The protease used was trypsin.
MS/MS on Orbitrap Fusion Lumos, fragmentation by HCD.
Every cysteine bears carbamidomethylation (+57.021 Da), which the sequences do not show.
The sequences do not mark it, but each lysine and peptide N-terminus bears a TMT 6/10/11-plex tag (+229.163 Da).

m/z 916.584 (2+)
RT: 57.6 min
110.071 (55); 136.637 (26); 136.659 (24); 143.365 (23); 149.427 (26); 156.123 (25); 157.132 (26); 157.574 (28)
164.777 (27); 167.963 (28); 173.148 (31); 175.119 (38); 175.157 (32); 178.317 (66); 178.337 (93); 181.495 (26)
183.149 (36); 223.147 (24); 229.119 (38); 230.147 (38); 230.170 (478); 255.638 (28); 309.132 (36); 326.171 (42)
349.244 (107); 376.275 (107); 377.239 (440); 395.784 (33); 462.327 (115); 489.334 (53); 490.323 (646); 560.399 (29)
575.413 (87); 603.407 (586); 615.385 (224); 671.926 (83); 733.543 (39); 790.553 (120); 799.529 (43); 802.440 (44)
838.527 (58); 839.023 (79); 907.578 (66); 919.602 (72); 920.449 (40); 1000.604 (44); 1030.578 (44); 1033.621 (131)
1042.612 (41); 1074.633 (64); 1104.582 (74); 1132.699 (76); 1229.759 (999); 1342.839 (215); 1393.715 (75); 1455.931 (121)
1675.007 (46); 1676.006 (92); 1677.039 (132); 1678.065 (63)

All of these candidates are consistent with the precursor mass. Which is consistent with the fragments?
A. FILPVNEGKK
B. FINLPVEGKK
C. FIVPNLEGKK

A, peptide FILPVNEGKK. Number of matched b and y ions: 14 for A, 10 for B and 10 for C.

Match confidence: very high, 99%
Fragment matches: y1 376.275, y3 790.553, y4 919.602, y6 1132.699, y7 1229.759, y7^2+ 615.385, y8 1342.839, y8^2+ 671.926, y9 1455.931, b1 377.239, b2 490.323, b3 603.407, b5 799.529, b7 1042.612, a1 349.244, a2 462.327, a3 575.413, prec-18^2+ 907.578, intact tag 230.170